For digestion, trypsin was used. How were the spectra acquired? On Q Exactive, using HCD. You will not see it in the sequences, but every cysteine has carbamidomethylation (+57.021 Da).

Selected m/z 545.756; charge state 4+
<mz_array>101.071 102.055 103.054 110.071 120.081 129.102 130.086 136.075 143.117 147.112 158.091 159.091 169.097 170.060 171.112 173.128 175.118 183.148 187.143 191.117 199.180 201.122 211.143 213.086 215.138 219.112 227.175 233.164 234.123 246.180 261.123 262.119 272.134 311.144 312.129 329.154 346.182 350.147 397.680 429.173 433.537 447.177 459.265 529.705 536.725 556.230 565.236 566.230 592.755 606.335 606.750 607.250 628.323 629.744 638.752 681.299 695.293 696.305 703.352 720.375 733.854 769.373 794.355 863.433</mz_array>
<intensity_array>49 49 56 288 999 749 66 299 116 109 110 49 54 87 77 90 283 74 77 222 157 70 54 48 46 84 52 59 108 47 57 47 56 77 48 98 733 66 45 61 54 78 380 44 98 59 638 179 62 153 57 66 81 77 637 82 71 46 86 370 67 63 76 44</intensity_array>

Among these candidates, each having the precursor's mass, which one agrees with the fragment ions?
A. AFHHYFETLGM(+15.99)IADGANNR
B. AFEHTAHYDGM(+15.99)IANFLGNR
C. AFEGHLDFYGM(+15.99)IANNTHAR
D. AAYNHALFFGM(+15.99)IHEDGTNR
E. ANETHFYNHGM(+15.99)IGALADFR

Option B. Matched b and y ions stand at 2 for A, 13 for B, 2 for C, 1 for D and 2 for E.

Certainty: confident
Ions assigned: 175.12 y1, 346.18 y3, 459.27 y4, 606.34 y5, 720.38 y6, 219.11 b2, 329.15 b6(2+), 794.36 b7, 397.68 b7(2+), 536.73 b9(2+), 565.24 b10(2+), 638.75 b11(2+), 695.29 b12(2+), 158.09 y1-NH3, 272.13 y2-NH3, 703.35 y6-NH3, 556.23 b10-H2O(2+), 629.74 b11-H2O(2+), 191.12 a2, 143.12 internal LG-CO, 171.11 internal LG, 234.12 internal NF-CO, 261.12 internal M(+15.99)I, 262.12 internal NF, 102.06 Imm-E, 110.07 Imm-H, 120.08 Imm-F, 136.08 Imm-Y